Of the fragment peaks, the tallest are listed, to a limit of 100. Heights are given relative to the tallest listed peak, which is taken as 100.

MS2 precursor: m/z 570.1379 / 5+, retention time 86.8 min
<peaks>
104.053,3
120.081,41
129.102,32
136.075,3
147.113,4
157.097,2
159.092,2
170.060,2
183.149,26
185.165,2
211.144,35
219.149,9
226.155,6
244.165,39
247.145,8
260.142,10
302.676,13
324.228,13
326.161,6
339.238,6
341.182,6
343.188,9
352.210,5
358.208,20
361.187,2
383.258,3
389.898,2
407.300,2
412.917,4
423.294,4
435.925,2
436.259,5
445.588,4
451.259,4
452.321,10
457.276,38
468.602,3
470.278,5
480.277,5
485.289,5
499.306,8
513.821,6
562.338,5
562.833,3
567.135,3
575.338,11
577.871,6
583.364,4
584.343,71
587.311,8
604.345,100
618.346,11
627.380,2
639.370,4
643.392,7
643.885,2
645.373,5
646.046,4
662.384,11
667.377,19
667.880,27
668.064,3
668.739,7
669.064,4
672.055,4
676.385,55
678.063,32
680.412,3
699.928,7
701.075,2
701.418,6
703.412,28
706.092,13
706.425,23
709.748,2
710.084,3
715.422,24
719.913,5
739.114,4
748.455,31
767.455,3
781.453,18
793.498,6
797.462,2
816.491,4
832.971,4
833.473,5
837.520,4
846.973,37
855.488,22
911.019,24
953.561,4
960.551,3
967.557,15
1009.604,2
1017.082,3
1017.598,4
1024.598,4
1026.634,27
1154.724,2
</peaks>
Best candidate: WRPFIIRPTPSPLMKPLLVFVNPK
Conf.: very high
Chemical formula: C139H220N34O28S
Theoretical neutral mass: 2845.6557 Da
Error: -0.9 ppm
Explained intensity: 76%
Protein: Diacylglycerol kinase zeta (DGKZ, Q13574)
Residues: 280-303
Neutral mass: 2845.653 Da
Stretches of unproven order: W1-R2, P3-F4, P8-T9, P10-S11, P16-L17
Explained peaks: 147.113 y1 | 244.165 y2 | 358.208 y3 | 457.276 y4 | 604.345 y5 | 302.676 y5^2 | 703.412 y6 | 352.210 y6^2 | 816.491 y7 | 1026.634 y9 | 513.821 y9^2 | 1154.724 y10 | 577.871 y10^2 | 643.392 y11^2 | 699.928 y12^2 | 748.455 y13^2 | 499.306 y13^3 | 1017.598 y18^2 | 343.188 b2 | 587.311 b4 | 485.289 b7^2 | 584.343 b9^2 | 389.898 b9^3 | 676.385 b11^2 | 451.259 b11^3 | 781.453 b13^2 | 846.973 b14^2 | 911.019 b15^2 | 715.422 b18^3 | 797.462 b20^3 | 129.102 y1-H2O | 226.155 y2-H2O | 341.182 y3-NH3 | 1009.604 y9-NH3 | 326.161 b2-NH3 | 575.338 b9-H2O^2 | 667.377 b11-H2O^2 | 183.149 int. PL-CO | 211.144 int. PL | 219.149 int. VF-CO | 247.145 int. VF | 260.142 int. MK | 324.228 int. PLL | 339.238 int. KPL | 361.187 int. FVN | 423.294 int. PLLV | 452.321 int. KPLL | 470.278 int. PLMK | 680.412 int. PLMKPL | 104.053 imm(M) | 120.081 imm(F) | 159.092 imm(W) | 667.880 b11-H2O^2 iso1

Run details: Sample origin: Homo sapiens. Conditions of this sample: extract: K-GG peptide immunoprecipitation; dose: 10 mg protein input. Proteins were subjected to digestion with trypsin. Fragmentation used: HCD.